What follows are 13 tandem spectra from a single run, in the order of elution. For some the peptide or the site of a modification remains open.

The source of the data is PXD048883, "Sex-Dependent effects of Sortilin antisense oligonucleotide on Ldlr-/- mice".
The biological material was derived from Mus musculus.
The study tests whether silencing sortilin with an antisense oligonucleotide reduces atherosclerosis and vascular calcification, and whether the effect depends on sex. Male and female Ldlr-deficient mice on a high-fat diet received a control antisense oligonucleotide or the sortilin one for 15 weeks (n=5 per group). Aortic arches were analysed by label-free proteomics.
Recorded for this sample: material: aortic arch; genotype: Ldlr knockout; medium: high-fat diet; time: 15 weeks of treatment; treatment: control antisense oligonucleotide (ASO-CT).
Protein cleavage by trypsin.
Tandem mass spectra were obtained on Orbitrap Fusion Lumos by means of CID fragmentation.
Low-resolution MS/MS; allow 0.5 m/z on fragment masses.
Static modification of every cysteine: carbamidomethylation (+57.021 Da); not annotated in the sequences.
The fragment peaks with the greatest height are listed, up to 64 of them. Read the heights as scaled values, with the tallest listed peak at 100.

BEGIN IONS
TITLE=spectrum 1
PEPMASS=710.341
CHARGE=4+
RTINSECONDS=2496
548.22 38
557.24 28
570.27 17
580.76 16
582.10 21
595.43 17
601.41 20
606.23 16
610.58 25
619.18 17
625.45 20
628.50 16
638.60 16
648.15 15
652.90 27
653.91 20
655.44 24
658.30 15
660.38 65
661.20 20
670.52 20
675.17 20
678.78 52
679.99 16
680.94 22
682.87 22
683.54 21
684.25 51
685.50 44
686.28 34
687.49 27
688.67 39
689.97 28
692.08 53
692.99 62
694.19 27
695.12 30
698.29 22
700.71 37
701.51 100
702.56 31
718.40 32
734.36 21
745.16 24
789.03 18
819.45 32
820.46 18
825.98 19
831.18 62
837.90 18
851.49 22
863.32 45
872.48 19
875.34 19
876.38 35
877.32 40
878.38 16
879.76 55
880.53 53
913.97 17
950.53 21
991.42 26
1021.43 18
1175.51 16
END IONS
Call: no peptide assigned

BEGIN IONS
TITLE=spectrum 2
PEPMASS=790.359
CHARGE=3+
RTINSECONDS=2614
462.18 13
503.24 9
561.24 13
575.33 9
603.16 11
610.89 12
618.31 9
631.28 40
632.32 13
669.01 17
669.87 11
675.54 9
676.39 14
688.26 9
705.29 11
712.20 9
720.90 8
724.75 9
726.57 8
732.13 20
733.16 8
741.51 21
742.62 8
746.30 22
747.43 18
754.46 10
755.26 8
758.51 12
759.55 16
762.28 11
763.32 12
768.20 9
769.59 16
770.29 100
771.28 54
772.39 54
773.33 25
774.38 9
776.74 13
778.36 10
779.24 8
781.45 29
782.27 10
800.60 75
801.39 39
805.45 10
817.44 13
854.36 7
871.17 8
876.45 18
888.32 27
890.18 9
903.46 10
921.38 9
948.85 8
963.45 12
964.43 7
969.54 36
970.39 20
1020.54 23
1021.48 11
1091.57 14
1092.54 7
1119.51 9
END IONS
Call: MEPDPAEPPSTTVEAAN(deam)GAEQAR
Confidence: good
Competing matches: MEPDPAEPPSTTVEAANGAEQ(deam)AR (speculative)
The peaks do not settle the modification site.
Modifications: deamidation on N17 | Elemental formula: C97H153N27O40S | Monoisotopic mass: 2368.0489 Da
Identified fragments under the best match: 503.24 y4, 631.28 y6, 632.32 y6 isotope, 741.51 b14++, 746.30 y7, 770.29 b7, 771.28 b7 isotope, 776.74 b15++, 800.60 y16++, 817.44 y8, 888.32 y9, 948.85 y19++, 1119.51 y22++

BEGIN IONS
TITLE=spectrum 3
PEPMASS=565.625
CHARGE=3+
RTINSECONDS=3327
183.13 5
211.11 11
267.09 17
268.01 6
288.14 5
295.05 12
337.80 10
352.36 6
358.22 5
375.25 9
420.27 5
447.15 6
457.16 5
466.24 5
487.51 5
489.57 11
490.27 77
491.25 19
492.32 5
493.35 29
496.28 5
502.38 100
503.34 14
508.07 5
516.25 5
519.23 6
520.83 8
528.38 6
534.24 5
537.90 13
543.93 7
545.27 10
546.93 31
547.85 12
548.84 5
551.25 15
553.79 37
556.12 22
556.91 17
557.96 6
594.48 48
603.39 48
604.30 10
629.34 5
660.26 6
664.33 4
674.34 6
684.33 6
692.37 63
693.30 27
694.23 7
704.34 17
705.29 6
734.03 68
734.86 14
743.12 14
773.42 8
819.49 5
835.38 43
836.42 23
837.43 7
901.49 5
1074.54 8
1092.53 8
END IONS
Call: PLPGPTEPSDTLDSIR
Confidence: firm
Modifications: none | Elemental formula: C73H119N19O27 | Monoisotopic mass: 1693.8523 Da
Identified fragments: 211.11 b2, 288.14 y2, 358.22 y3-NH3, 375.25 y3, 490.27 y4, 491.25 y4 isotope, 493.35 y9-H2O++, 496.28 b10++, 502.38 y9++, 537.90 b11-H2O++, 545.27 b6-H2O, 546.93 b11++, 594.48 b12-H2O++, 603.39 y5, 604.30 y5 isotope, 664.33 a7, 674.34 b7-H2O, 692.37 b7, 693.30 b7 isotope, 704.34 y6 or b14++, 734.03 y14-H2O++, 743.12 y14++, 819.49 y7, 1074.54 b11-H2O, 1092.53 b11

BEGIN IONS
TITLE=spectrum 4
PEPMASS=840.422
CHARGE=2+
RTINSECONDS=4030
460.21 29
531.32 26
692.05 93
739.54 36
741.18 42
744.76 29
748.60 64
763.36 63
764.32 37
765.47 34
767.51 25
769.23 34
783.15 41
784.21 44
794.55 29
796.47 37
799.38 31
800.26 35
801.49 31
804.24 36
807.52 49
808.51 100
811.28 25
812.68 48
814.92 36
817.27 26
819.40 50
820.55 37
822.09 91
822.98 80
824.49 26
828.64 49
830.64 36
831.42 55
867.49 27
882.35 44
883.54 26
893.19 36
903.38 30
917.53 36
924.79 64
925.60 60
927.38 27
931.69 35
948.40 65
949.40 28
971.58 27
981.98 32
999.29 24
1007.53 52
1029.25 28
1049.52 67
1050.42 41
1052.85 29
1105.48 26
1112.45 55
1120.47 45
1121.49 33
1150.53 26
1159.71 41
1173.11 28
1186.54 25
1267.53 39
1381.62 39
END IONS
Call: no peptide assigned

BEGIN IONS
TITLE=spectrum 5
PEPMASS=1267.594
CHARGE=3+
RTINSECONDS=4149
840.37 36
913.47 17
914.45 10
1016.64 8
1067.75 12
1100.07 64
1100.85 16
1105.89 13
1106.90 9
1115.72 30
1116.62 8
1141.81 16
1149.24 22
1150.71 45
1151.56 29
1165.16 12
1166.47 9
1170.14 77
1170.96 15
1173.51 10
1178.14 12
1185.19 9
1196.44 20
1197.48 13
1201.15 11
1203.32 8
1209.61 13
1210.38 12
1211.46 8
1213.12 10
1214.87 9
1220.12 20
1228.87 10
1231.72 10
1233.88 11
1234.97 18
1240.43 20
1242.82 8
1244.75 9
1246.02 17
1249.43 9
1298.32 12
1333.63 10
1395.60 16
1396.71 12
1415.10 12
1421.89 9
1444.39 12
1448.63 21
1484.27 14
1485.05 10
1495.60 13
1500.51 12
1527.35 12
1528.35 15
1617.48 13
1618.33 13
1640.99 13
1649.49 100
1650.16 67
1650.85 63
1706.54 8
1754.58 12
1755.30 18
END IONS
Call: YEPIPFSASM(ox)NESTPTGITDHIAQGPEPNLEESPK as its M+1 isotope
Confidence: tentative
Competing matches: YEPIPFSASM(ox)N(deam)ESTPTGITDHIAQGPEPNLEESPK (speculative); YEPIPFSASM(ox)NESTPTGITDHIAQGPEPN(deam)LEESPK (speculative); YEPIPFSASM(ox)NESTPTGITDHIAQ(deam)GPEPNLEESPK (speculative)
Identified fragments under the best match: 913.47 y8 or b17++, 1016.64 y19++, 1100.07 y31+++, 1115.72 y21++, 1166.47 y22++, 1170.14 y33+++, 1196.44 y11, 1197.48 y11 isotope, 1203.32 b22++, 1209.61 y23++, 1213.12 y34+++, 1395.60 y13, 1396.71 y13 isotope, 1444.39 b27++, 1448.63 y27++, 1527.35 y29++, 1649.49 y31++, 1754.58 y33++

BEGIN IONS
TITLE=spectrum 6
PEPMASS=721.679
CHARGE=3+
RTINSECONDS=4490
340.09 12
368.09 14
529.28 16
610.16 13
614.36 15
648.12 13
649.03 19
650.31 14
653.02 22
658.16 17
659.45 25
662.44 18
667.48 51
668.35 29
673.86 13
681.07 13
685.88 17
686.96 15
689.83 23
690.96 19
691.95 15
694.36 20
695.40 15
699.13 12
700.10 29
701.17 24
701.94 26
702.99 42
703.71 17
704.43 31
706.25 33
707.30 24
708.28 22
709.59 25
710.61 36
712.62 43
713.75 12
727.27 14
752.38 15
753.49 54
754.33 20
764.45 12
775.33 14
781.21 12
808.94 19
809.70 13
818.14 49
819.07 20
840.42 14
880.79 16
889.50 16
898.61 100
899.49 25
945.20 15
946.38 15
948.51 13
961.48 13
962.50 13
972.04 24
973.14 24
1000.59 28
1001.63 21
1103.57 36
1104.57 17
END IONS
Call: YGFCETADQ(deam)LHILNEVPR
Confidence: speculative
Identified fragments: 340.09 a3, 368.09 b3, 614.36 y5, 662.44 b11++, 667.48 y17+++, 703.71 y12++, 727.27 y6, 775.33 b13++, 818.14 y14++, 840.42 y7, 898.61 y15++, 972.04 y16++, 1000.59 y17++

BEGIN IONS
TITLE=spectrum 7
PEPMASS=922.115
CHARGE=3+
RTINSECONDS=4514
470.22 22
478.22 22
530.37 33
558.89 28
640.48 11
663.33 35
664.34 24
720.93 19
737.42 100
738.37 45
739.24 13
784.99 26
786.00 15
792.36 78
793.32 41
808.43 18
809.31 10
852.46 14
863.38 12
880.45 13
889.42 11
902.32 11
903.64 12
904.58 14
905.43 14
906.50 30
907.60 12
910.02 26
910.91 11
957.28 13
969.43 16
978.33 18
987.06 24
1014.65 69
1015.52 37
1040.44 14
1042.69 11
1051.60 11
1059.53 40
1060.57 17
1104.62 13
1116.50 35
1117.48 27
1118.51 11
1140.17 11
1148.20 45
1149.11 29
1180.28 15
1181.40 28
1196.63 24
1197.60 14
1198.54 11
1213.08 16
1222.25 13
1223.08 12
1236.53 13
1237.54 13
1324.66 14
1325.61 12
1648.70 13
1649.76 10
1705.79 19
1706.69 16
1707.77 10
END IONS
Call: LQVEPAVDTSGVQ(deam)CYGPGIEGQGVFR
Confidence: good
Modifications: deamidation on Q13 | Elemental formula: C120H186N32O41S | Monoisotopic mass: 2763.3174 Da
Identified fragments: 470.22 b4, 478.22 y4, 530.37 y10++, 558.89 y11++, 640.48 y12++, 663.33 y6, 737.42 b7, 738.37 b7 isotope, 784.99 y14++, 792.36 y7, 793.32 y7 isotope, 852.46 b8, 863.38 y16++, 905.43 y8, 906.50 y17++, 957.28 y18++, 987.06 b19++, 1014.65 y19++, 1040.44 b10, 1042.69 b20-H2O++, 1051.60 b20++, 1059.53 y10, 1060.57 y10 isotope, 1116.50 y11, 1117.48 y11 isotope, 1148.20 y22++, 1196.63 b12, 1197.60 b12 isotope, 1222.25 b24++, 1648.70 b15, 1649.76 b15 isotope, 1705.79 b16, 1706.69 b16 isotope

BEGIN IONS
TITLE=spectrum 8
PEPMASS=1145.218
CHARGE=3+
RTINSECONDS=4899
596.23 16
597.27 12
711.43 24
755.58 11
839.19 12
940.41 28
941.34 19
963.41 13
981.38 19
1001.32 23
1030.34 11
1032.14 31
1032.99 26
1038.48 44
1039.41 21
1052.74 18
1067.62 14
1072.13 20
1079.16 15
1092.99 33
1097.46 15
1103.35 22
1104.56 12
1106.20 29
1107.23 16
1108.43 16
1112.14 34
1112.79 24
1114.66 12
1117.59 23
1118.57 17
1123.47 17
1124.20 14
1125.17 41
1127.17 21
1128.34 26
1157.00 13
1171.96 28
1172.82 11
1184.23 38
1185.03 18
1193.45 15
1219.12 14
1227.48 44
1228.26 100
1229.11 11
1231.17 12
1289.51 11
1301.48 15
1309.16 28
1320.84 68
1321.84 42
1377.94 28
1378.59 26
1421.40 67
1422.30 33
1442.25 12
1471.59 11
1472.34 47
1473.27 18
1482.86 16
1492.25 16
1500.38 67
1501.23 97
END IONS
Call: ASYIGTSNWSGSYFTETAGTSLLVTQN(deam)GHGGLR
Confidence: good
Modifications: deamidation on N27 | Elemental formula: C150H225N41O52 | Monoisotopic mass: 3432.6222 Da
Identified fragments: 596.23 y6, 711.43 y7, 940.41 y9, 941.34 y9 isotope, 963.41 b9-NH3, 1038.48 y30+++, 1067.62 b10, 1112.14 y21++, 1184.23 y23++, 1193.45 b12-H2O, 1227.48 y24++, 1320.84 y25++, 1377.94 y26++, 1421.40 y27++, 1471.59 y28++, 1500.38 y29++

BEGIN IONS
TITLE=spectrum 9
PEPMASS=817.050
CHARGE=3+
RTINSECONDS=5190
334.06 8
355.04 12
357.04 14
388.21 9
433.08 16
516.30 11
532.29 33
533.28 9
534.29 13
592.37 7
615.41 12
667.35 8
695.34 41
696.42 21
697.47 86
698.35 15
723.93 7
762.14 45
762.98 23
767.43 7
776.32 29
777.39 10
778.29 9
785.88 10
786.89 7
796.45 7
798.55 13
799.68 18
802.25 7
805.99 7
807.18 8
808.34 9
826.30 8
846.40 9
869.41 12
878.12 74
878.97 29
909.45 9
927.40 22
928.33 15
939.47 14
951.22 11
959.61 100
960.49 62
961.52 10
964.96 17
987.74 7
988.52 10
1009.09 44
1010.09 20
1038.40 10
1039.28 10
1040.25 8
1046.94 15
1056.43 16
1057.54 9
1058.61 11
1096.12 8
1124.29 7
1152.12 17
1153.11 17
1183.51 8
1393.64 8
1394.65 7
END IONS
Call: GFEVVYMTEPIDEYCVQ(deam)QLK
Confidence: fair
Competing matches: GFEVVYMTEPIDEYCVQQ(deam)LK (speculative)
The peaks do not settle the modification site.
Identified fragments under the best match: 334.06 b3, 388.21 y3, 433.08 b4, 532.29 b5, 533.28 b5 isotope, 592.37 y9++, 667.35 a6, 695.34 b6, 696.42 b6 isotope, 697.47 y11++, 762.14 y12++, 776.32 y6, 777.39 y6 isotope, 808.34 b7-H2O, 826.30 b7, 878.12 y14++, 909.45 b8-H2O, 927.40 b8, 928.33 b8 isotope, 939.47 y7, 959.61 y15++, 1009.09 y16++, 1038.40 b9-H2O, 1056.43 b9, 1057.54 b9 isotope, 1058.61 y17++, 1152.12 b19++, 1183.51 y9, 1393.64 y11, 1394.65 y11 isotope

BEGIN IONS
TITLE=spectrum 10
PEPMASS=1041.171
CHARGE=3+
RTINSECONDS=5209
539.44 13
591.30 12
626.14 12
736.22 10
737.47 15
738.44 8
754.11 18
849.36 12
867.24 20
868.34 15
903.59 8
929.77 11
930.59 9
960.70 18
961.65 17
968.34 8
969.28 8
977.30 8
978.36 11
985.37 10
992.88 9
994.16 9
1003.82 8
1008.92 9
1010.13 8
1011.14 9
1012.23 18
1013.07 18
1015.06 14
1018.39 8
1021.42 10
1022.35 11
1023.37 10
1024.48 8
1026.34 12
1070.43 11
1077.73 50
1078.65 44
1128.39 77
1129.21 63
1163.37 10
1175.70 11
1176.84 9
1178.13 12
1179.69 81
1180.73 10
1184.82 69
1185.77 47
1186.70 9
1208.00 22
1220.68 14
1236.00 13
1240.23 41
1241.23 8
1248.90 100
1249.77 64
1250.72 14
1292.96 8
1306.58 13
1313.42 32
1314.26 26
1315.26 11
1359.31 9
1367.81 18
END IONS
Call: CGDYEGALTAYTQALSLGATPQ(deam)DQAILHR
Confidence: speculative
Competing matches: CGDYEGALTAYTQALSLGATPQDQ(deam)AILHR (speculative)
The peaks do not settle the modification site.
Identified fragments under the best match: 737.47 y6, 738.44 y6 isotope, 1128.39 y21++, 1179.69 y10, 1180.73 y10 isotope, 1220.68 y23++, 1292.96 b25++, 1313.42 y25++

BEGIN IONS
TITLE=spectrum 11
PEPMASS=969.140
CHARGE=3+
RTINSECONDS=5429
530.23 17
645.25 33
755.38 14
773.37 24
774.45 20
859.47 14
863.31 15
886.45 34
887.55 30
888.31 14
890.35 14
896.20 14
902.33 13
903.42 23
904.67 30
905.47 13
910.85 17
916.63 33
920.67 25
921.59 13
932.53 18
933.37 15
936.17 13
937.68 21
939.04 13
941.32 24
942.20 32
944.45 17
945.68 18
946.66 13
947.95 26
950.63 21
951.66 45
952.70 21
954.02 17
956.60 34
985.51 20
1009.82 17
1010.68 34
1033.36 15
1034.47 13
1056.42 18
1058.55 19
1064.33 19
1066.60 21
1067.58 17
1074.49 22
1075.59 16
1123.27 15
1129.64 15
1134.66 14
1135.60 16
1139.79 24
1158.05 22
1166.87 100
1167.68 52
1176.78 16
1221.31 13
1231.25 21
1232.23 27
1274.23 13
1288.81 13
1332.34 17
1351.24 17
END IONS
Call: TTYFEIFTAGAGM(ox)GEVEVVIQDPTGQK as its M+1 isotope
Confidence: good
Modifications: oxidation on M13 | Elemental formula: C129H198N30O44S | Monoisotopic mass: 2903.3899 Da
Identified fragments: 530.23 y5, 645.25 y6, 755.38 b6, 773.37 y7, 886.45 y8, 902.33 b7, 910.85 b17++, 951.66 y19++, 985.51 y9, 1056.42 b9-H2O, 1074.49 b9

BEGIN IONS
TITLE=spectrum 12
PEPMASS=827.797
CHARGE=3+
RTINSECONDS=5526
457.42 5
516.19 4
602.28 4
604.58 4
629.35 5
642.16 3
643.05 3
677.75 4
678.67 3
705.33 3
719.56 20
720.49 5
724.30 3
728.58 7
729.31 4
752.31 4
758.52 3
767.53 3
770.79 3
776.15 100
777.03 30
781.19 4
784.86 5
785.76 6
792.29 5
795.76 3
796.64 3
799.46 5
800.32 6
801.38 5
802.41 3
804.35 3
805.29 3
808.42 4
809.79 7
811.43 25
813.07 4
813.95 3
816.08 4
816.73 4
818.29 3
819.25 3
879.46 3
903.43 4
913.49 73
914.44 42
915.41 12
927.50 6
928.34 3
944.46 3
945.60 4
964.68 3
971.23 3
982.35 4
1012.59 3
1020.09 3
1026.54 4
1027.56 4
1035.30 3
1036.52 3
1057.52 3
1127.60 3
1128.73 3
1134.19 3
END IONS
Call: PTM(ox)AVIGLVQSLGATIPITDLQAR
Confidence: fair
Competing matches: P(ox)TMAVIGLVQSLGATIPITDLQAR (speculative)
The peaks do not settle the modification site.
Identified fragments under the best match: 516.19 b5, 602.28 y5, 629.35 b6, 719.56 b15-H2O++ or y14-H2O++, 776.15 b16-H2O++, 799.46 b8, 913.49 y8, 914.44 y8 isotope, 1127.60 y10

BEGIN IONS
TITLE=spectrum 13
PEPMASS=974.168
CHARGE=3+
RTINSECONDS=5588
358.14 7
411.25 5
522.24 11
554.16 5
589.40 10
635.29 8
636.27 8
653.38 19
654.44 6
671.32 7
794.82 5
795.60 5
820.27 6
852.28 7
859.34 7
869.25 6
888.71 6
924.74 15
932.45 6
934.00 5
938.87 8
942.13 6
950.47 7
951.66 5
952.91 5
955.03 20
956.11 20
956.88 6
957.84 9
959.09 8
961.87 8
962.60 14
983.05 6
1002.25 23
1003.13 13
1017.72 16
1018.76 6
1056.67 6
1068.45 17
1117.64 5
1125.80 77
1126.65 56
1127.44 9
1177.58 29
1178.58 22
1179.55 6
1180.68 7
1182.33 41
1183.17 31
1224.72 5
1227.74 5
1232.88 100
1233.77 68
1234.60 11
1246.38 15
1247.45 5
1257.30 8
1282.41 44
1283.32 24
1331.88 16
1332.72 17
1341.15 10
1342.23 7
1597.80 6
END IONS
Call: EEVVTIDTWMQGLLKPTCLYGQ(deam)LPK
Confidence: good
Modifications: deamidation on Q22 | Elemental formula: C132H210N30O40S2 | Monoisotopic mass: 2919.4762 Da
Identified fragments: 358.14 b3, 589.40 y10++, 653.38 b6-H2O or y11++, 671.32 b6, 794.82 y14++, 924.74 y16++, 962.60 b17-H2O++ or y8-NH3, 1017.72 y17++, 1068.45 y18++, 1125.80 y19++, 1177.58 y10, 1178.58 y10 isotope, 1180.68 b20-H2O++, 1182.33 y20++, 1232.88 y21++, 1282.41 y22++, 1331.88 y23++, 1332.72 b11, 1597.80 b14-H2O